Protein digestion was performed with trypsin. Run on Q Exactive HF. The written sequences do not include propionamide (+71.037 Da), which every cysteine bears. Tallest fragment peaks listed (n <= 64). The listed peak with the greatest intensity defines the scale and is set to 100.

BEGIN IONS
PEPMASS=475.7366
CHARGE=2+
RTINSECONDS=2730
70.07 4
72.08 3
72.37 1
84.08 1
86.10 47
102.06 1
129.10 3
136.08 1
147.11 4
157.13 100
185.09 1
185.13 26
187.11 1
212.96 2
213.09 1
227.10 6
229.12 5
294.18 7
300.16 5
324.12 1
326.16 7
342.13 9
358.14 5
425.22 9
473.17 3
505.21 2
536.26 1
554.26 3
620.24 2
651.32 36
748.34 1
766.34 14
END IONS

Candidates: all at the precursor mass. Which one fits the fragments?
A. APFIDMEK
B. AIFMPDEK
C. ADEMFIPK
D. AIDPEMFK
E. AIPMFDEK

The answer is D, AIDPEMFK. Count of matched b and y ions: 1 for A, 3 for B, 1 for C, 9 for D and 3 for E.

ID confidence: confident
Annotated peaks:
* 147.11 = y1
* 294.18 = y2
* 425.22 = y3
* 554.26 = y4
* 651.32 = y5
* 326.16 = y5^2
* 766.34 = y6
* 185.13 = b2
* 300.16 = b3
* 129.10 = y1-H2O
* 536.26 = y4-H2O
* 748.34 = y6-H2O
* 157.13 = a2
* 185.09 = internal DP-CO
* 213.09 = internal DP
* 227.10 = internal PE
* 229.12 = internal ID
* 324.12 = internal DPE-H2O
* 342.13 = internal DPE
* 358.14 = internal PEM
* 473.17 = internal DPEM
* 505.21 = internal PEMF
* 70.07 = Imm-P
* 84.08 = Imm-K-NH3
* 86.10 = Imm-L/I
* 102.06 = Imm-E